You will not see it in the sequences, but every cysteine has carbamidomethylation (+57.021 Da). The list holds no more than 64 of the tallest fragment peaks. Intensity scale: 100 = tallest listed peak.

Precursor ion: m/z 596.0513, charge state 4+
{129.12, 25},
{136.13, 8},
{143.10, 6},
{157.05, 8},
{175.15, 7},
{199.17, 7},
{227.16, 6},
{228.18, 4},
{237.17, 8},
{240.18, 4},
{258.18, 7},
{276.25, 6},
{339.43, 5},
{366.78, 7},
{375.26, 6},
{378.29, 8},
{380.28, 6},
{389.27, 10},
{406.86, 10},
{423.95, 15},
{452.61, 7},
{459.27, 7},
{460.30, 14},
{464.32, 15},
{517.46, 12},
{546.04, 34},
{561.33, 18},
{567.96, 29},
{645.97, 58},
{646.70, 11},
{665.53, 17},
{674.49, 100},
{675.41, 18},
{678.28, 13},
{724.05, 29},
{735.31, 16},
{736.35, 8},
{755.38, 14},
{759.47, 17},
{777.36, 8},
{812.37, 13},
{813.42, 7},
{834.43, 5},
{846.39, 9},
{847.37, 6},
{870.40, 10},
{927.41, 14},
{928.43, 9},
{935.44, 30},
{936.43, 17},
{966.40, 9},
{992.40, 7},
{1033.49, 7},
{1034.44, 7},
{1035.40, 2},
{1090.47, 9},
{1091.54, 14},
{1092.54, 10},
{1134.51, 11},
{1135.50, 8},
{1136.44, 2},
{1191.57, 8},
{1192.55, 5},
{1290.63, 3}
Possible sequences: none found

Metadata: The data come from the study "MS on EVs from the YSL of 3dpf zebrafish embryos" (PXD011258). Derived from Danio rerio. Embryos dissociated with collagenase I; exosomes isolated from supernatant by ultracentrifugation; GFP-trap enrichment; nanoLC C18 100 min gradient on Orbitrap Fusion, HCD with ion trap MS2. Conditions of this sample: material: extracellular vesicles. The proteins were cleaved with trypsin. Fragmentation by HCD; spectra measured on LTQ Orbitrap. Fragment masses are of low resolution, good to about 0.5 m/z.